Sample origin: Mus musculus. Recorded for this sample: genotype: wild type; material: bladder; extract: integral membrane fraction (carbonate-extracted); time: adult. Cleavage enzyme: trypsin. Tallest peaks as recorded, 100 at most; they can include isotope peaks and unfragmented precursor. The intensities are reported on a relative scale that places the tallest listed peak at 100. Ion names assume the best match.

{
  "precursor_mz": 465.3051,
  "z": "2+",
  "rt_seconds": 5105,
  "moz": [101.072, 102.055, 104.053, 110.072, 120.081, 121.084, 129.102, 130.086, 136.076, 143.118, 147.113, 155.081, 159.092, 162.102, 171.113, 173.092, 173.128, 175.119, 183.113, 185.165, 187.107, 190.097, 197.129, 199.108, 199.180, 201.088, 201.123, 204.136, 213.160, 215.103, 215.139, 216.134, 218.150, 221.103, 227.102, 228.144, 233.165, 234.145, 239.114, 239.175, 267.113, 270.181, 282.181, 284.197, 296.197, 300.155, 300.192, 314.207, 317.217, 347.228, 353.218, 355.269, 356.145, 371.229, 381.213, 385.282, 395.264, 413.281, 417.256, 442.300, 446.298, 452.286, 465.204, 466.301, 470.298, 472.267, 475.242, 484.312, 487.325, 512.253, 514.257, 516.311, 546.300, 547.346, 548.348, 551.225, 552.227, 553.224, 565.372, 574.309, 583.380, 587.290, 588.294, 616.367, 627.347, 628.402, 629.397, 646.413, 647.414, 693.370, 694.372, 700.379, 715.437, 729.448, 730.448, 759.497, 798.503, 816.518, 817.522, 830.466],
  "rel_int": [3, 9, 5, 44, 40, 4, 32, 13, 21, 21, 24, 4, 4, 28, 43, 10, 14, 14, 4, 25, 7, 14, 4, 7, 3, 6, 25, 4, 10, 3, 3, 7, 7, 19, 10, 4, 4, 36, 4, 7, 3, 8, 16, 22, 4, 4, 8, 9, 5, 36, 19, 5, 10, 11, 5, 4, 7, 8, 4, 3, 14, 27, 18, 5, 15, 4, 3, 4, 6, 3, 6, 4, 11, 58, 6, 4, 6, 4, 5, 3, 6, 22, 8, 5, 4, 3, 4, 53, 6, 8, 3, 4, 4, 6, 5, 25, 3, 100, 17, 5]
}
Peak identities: 147.113 is y1 +K; 234.145 is y2 +S; 347.228 is y3 +I; 446.298 is y4 +V; 547.346 is y5 +T; 646.413 is y6 +V; 759.497 is y7 +L; 816.518 is y8 +G; 171.113 is b2 +IG; 284.197 is b3 +L; 484.312 is b5 +VT; 583.380 is b6 +V; 129.102 is y1-18; 130.086 is y1-17; 216.134 is y2-18; 215.139 is y4-17^2; 628.402 is y6-18; 798.503 is y8-18; 565.372 is b6-18; 143.118 is a2; 173.128 is internal VT-28; 183.113 is internal VT-18; 185.165 is internal LV-28; 201.123 is internal VT; 213.160 is internal LV; 270.181 is internal GLV; 282.181 is internal VTV-18; 296.197 is internal LVT-18; 300.192 is internal VTV; 314.207 is internal LVT; 371.229 is internal GLVT; 548.348 is y5 M+1; 647.414 is y6 M+1; 817.522 is y8 M+1
Call: IGLVTVISK
Probability correct: 99%
Mods: none
Theoretical neutral mass: 928.5957 Da
Explained intensity: 54%
Cleavages seen: 8 of 8
Source protein: Prostate stem cell antigen (Psca, P57096)
Organism: Mus musculus
Observed mass: 928.596 Da
Termini: one end was not made by the enzyme